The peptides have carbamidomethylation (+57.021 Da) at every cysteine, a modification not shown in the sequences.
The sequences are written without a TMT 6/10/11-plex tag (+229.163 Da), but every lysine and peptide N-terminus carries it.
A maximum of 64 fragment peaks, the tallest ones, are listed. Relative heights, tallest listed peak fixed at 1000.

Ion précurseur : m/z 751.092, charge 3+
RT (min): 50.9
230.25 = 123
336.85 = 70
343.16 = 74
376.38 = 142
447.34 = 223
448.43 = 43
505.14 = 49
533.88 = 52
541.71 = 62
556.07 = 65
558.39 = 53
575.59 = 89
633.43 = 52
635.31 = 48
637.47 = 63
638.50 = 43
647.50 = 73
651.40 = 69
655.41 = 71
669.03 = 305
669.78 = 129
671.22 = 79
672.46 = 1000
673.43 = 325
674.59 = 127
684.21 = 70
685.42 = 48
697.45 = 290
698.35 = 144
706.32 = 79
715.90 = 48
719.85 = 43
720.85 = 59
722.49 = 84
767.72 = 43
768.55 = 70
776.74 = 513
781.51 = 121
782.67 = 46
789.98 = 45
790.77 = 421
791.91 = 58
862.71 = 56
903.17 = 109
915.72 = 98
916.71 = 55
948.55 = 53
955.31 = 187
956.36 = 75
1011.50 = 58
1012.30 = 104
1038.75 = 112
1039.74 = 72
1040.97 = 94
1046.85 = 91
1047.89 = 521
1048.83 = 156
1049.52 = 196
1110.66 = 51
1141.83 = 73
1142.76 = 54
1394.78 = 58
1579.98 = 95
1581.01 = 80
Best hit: IGERIPNTPEGWPQAK [99%]
Modifications: only the fixed ones
Molecular formula: C96[13C]8H165N25[15N]2O28
Protein match: Alanine--tRNA ligase (PECAL_5P04600, A0A8J2X5F8)
Protein positions: 14-29
Measured neutral mass: 2250.254 Da
Order not fixed by the main ion series: G2-T8, P9-E10
Fragment assignments: y4++ at 336.85, y1 at 376.38, y2 at 447.34, b8++ at 556.07, y3-NH3 at 558.39, y3 at 575.59, y4-NH3 at 655.41, b10++ at 669.03, y4 at 672.46, y4 M+1 at 673.43, b11++ at 697.45, b5-NH3 or b12-H2O++ at 781.51, b12++ at 790.77, b14++ at 903.17, y6 at 915.72, y6 M+1 at 916.71, y15++ at 955.31, b8 at 1110.66, y8 at 1141.83, y8 M+1 at 1142.76, b12 at 1579.98, b12 M+1 at 1581.01

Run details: The biological material was derived from Pelagomonas calceolata. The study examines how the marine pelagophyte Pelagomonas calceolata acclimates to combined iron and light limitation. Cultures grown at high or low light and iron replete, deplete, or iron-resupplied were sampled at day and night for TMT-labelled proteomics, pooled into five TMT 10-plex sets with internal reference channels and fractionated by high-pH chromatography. Conditions of this sample: strain: CCMP1756; material: cells; medium: Aquil synthetic seawater; mixed conditions: iron replete, deplete and resupply at high and low light, day and night, plus pooled reference; fraction: 3. Digestion enzyme: trypsin. Instrument: LTQ Orbitrap Velos; fragmentation: CID. Fragments were measured at unit resolution, so match them within 0.5 m/z.